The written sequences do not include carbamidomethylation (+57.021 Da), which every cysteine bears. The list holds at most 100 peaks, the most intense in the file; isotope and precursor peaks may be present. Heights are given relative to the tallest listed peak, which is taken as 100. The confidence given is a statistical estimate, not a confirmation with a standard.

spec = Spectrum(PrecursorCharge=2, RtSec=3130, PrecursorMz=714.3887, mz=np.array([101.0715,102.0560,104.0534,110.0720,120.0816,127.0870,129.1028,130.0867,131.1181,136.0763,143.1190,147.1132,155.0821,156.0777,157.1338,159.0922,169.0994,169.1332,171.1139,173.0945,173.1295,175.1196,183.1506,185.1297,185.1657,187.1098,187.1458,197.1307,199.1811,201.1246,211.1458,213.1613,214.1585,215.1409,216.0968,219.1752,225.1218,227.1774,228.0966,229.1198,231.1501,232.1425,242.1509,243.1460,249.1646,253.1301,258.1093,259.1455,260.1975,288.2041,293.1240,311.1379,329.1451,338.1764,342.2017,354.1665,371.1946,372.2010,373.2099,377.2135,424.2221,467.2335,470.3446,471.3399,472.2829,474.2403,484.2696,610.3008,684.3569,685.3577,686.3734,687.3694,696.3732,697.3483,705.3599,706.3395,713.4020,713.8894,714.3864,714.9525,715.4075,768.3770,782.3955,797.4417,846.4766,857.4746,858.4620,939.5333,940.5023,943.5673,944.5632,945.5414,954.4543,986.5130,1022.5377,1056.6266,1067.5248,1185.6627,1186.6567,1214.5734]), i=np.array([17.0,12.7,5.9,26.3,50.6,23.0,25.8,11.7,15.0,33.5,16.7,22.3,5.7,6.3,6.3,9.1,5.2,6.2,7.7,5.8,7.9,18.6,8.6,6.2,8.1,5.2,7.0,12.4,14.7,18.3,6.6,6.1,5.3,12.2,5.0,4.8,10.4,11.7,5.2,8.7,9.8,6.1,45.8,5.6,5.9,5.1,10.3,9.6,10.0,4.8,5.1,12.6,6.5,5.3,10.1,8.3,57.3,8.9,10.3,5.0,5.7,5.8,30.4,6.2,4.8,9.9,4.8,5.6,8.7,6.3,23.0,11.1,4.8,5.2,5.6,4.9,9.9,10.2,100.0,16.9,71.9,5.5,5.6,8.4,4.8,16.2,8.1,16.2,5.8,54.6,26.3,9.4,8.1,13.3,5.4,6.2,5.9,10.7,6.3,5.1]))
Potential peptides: none found

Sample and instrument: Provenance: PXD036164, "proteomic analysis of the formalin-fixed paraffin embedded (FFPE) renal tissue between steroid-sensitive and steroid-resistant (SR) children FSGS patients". Origin (species): Homo sapiens. FFPE sections deparaffinized (xylene, ethanol series), lysed/reduced/alkylated at 99°C, trypsin digested, C18 desalted; EASY-nLC 1200 C18 75 min gradient on Q Exactive HF-X, DDA, HCD. Enzyme used for proteolysis: trypsin. Peptides were fragmented with HCD.